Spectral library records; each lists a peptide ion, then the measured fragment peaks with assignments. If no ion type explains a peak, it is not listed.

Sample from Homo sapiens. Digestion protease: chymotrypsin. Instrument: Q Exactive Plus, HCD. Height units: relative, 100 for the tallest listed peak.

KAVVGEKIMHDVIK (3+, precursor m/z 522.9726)
	102.055 <17> [Imm-E]
	104.053 <7> [Imm-M]
	110.071 <20> [Imm-H]
	129.102 <100> [y1-H2O]
	130.086 <12> [y1-NH3]
	147.113 <21> [y1]
	183.112 <8> [b2-NH3]
	200.139 <5> [b2]
	260.197 <8> [y2]
	282.179 <4> [b3-NH3]
	299.207 <5> [b3]
	359.265 <5> [y3]
	428.243 <4> [y7++]
	474.289 <4> [y4]
	492.288 <4> [y8++]
	517.304 <12> [p-NH3+++]
	584.347 <5> [b6]
	585.322 <10> [y10++]
	604.824 <11> [b11++]
	611.351 <12> [y5]
	634.856 <10> [y11++]
	654.359 <9> [b12++]
	684.387 <11> [y12++]
	712.430 <4> [b7]
	719.901 <26> [y13++]
	742.389 <16> [y6]
	855.476 <7> [y7]
	1169.617 <4> [y10]
Match confidence: near certain, 99%